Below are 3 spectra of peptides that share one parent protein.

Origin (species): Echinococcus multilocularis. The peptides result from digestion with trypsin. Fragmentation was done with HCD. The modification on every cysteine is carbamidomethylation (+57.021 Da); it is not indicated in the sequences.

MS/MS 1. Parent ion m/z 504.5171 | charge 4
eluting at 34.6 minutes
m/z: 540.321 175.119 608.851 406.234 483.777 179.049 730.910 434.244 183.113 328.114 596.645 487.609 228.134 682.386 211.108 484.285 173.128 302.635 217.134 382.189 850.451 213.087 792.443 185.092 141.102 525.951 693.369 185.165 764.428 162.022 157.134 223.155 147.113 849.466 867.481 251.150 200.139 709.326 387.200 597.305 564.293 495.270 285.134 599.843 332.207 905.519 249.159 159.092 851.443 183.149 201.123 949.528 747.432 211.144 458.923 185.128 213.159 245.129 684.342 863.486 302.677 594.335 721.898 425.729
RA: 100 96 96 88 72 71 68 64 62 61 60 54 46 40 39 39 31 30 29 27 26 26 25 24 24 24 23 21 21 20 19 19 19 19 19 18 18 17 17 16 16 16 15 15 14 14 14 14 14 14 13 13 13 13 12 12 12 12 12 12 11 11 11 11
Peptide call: INPDDPFHIVPNIRPDR (very high)
Ion assignments:
175.12 → y1
185.09 → PD-CO internal
185.17 → IV-CO internal
200.14 → a2
211.11 → b2-NH3
213.09 → PD internal
213.16 → IV internal
217.13 → PF-CO internal
223.16 → HI-CO internal
228.13 → b2
245.13 → PF internal
251.15 → HI internal
285.13 → FH internal
328.11 → PDD internal
382.19 → PFH internal
387.20 → y3
406.23 → y10+++
425.73 → y7-NH3++
434.24 → y7++
483.78 → y8++
487.61 → y12+++
495.27 → PFHI internal
525.95 → y13+++
540.32 → y9++
564.29 → y14+++
596.65 → y15+++
599.84 → y10-H2O++
608.85 → y10++
682.39 → y11++
693.37 → PNIRPD internal
721.90 → y12-H2O++
730.91 → y12++
849.47 → y7-H2O
850.45 → y7-NH3
867.48 → y7
949.53 → y8-NH3

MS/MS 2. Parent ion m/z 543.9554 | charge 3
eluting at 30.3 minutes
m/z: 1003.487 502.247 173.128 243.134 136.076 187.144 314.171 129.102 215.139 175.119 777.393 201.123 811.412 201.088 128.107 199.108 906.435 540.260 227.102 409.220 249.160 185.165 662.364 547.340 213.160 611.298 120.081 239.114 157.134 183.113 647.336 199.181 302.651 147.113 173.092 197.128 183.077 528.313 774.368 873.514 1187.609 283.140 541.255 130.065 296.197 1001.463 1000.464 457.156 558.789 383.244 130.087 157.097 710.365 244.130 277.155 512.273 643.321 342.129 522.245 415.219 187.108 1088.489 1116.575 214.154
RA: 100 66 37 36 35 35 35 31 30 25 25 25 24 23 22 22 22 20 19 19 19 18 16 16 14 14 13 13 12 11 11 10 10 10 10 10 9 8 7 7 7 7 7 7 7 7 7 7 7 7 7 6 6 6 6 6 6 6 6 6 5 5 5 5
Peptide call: VTIEALPEDDMIKR (very high)
Ion assignments:
173.13 → a2
175.12 → y1
183.11 → b2-H2O
201.12 → b2
296.20 → b3-H2O
314.17 → IEA internal
342.13 → PED internal
415.22 → TIEA internal
457.16 → PEDD internal
502.25 → y8++
547.34 → y4
558.79 → y9++
662.36 → y5
777.39 → y6
906.44 → y7
1003.49 → y8
1116.58 → y9
1187.61 → y10
Apparently also in the isolation window: HTVAMLTGDGVSPEMMEHVK, charge 4, m/z 543.01; its peaks: y1 147.11, b2 239.11, b4 409.22, b5 540.26, y5 643.32, y6 774.37, b8 811.41, y8 1000.46

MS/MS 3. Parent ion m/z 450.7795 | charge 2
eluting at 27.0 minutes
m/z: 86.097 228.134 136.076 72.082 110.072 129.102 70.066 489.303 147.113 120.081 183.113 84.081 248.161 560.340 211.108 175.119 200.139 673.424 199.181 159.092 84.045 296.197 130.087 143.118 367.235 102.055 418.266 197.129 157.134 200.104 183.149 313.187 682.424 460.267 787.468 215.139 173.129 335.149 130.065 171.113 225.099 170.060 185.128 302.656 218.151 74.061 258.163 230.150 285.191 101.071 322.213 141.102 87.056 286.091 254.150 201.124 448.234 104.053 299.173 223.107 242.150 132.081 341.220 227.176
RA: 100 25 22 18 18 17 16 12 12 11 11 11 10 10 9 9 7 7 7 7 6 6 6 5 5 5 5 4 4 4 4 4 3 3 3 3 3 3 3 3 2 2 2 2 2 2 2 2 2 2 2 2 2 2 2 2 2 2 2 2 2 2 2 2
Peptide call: LNLAAGLTK (very high)
Ion assignments:
74.06 → immonium T
84.08 → immonium K-NH3
86.10 → immonium L/I
87.06 → immonium N
129.10 → y1-H2O
130.09 → y1-NH3
143.12 → GL-CO internal
147.11 → y1
157.13 → LA-CO internal
171.11 → GL internal
185.13 → LA internal
197.13 → LT-H2O internal
200.10 → AAG internal
200.14 → a2
201.12 → y4-NH3++
211.11 → b2-NH3
215.14 → LT internal
228.13 → b2
230.15 → y2-H2O
242.15 → AGL internal
248.16 → y2
299.17 → NLA internal
313.19 → LAAG internal
341.22 → b3
418.27 → y4
489.30 → y5
560.34 → y6
673.42 → y7
787.47 → y8

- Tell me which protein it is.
  Rho guanine nucleotide exchange factor 16 (EmuJ_000237400, A0A087W205).

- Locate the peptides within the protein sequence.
  LNLAAGLTK (295-303), VTIEALPEDDMIKR (594-607), INPDDPFHIVPNIRPDR (614-630).

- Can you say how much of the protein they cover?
  40 of the 847 residues, or 5%.